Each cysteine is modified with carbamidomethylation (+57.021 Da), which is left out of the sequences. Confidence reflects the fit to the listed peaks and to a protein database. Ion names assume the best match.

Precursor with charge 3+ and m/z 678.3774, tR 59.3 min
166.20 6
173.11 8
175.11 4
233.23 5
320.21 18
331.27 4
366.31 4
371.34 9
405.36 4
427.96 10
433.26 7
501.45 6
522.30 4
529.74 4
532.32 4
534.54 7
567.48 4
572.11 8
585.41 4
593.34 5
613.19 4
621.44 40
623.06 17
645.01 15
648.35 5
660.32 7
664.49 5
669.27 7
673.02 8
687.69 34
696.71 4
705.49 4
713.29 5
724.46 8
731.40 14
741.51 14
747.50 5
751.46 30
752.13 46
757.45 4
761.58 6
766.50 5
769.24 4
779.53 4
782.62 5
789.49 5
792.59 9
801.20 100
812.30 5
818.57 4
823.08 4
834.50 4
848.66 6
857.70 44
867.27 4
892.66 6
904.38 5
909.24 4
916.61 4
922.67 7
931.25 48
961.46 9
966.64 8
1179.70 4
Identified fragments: {"175.11": "y1 +R", "331.27": "y2 +R", "166.20": "y2++", "741.51": "y6", "371.34": "y6++", "427.96": "y7++ +L", "623.06": "y10++ +FNE", "687.69": "y11++ +E", "751.46": "y12++ +K", "801.20": "y13++ +V", "857.70": "y14++ +I", "572.11": "y14+++", "931.25": "y15++ +F", "621.44": "y15+++", "645.01": "y16+++ +A", "173.11": "b2 +TA", "320.21": "b3 +F", "433.26": "b4 +I", "532.32": "b5 +V", "789.49": "b7 +KE", "1179.70": "b10 +FNE", "724.46": "y6-NH3"}
Rank 1: TAFIVKEFNELPAIERR
ID confidence: 99%
Close rivals: none found
Mods: none; Molecular formula: C93H149N25O26; Monoisotopic mass: 2032.1106 Da; Error: -0.1 ppm; Intensity explained: 62%; Backbone bonds with an ion: 11 of 16

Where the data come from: Origin (species): Pogona vitticeps. Tissue homogenized in RIPA buffer with protease inhibitors, trypsin digestion, nanoLC C18 60 min gradient, Orbitrap Fusion Lumos positive DDA, HCD with ion-trap MS2, label-free quantification, Mascot search. The protein sample was treated with trypsin for digestion. Spectra from Orbitrap Fusion Lumos. Fragment m/z values are accurate only to about 0.5.